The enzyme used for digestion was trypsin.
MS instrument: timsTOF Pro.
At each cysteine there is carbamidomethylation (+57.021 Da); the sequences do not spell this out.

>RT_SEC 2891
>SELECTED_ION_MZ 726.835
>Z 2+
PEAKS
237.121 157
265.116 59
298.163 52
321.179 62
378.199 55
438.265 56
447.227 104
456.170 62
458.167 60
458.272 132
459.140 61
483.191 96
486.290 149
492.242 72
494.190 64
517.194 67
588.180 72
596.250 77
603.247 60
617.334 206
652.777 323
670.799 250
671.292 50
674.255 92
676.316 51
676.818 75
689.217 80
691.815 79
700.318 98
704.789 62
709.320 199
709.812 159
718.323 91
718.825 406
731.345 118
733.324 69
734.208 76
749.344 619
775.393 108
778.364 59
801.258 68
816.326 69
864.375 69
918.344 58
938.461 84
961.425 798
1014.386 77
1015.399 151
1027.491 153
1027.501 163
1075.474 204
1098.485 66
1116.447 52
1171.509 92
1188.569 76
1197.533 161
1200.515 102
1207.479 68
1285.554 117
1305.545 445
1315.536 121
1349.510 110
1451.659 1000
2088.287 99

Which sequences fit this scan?
#1 TYLNPDPNEFDK [near certain, 99%]

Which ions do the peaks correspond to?
961.425 y8, 749.344 y6, 1075.474 y9, 237.121 a2, 731.345 y6-18, 1171.509 y10-17, 718.323 parent-17^2+, 1188.569 y10, 676.818 y11^2+ isotope, 492.242 b4, 864.375 y7, 456.170 int DPNE, 265.116 b2, 378.199 b3, 676.316 y11^2+